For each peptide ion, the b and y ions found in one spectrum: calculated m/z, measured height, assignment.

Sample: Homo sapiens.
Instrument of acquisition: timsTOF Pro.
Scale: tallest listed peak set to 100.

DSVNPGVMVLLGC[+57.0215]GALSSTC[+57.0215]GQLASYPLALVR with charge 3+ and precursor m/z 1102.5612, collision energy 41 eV
  302.135: 52 = b3
  458.309: 40 = y4
  513.230: 100 = b5
  668.445: 38 = y6
  669.320: 27 = b7
  800.361: 35 = b8
  831.509: 41 = y7
  899.429: 50 = b9
  918.541: 26 = y8
  982.517: 54 = y19++
  989.578: 84 = y9
  1102.662: 40 = y10
  1125.597: 20 = b11
  1204.127: 17 = y23++
  1230.720: 34 = y11
  1253.661: 64 = y24++
  1470.708: 52 = b15

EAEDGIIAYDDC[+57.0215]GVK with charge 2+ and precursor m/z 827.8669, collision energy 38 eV
  463.233: 46 = y4
  502.178: 56 = b5
  578.260: 84 = y5
  615.262: 58 = b6
  693.287: 57 = y6
  728.346: 59 = b7
  856.351: 15 = y7
  927.388: 100 = y8
  1040.472: 34 = y9
  1153.556: 49 = y10
  1210.577: 39 = y11
  1325.604: 18 = y12

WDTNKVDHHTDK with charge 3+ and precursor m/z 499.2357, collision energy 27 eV
  363.187: 71 = y3
  490.251: 72 = y8++
  500.246: 24 = y4
  597.797: 98 = y10++
  637.305: 100 = y5
  655.310: 61 = y11++
  675.297: 91 = b11++
  752.332: 62 = y6
  851.401: 86 = y7
  859.394: 71 = b7
  979.496: 58 = y8

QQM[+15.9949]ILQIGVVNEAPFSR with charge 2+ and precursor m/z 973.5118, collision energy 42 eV
  506.272: 74 = y4
  577.309: 79 = y5
  630.328: 61 = b5
  706.352: 93 = y6
  758.387: 73 = b6
  820.395: 57 = y7
  871.471: 49 = b7
  919.463: 67 = y8
  1027.560: 47 = b9
  1075.553: 100 = y10
  1188.637: 69 = y11

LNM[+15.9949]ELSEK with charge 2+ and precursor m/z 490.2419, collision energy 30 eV
  276.155: 83 = y2
  363.187: 100 = y3
  375.170: 61 = b3
  476.271: 56 = y4
  605.314: 47 = y5
  752.349: 79 = y6
  866.392: 84 = y7

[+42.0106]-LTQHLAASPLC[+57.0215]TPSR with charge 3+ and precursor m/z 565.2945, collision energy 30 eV
  522.267: 89 = b4
  635.351: 99 = b5
  655.338: 100 = y12++
  706.388: 83 = b6
  733.366: 62 = y6
  988.488: 83 = y9
  1059.525: 68 = y10
  1074.594: 66 = b10

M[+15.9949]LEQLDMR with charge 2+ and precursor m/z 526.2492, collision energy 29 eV
  306.159: 100 = y2
  390.169: 48 = b3
  421.186: 38 = y3
  534.270: 24 = y4
  662.329: 55 = y5
  746.339: 33 = b6
  791.372: 62 = y6
  904.456: 56 = y7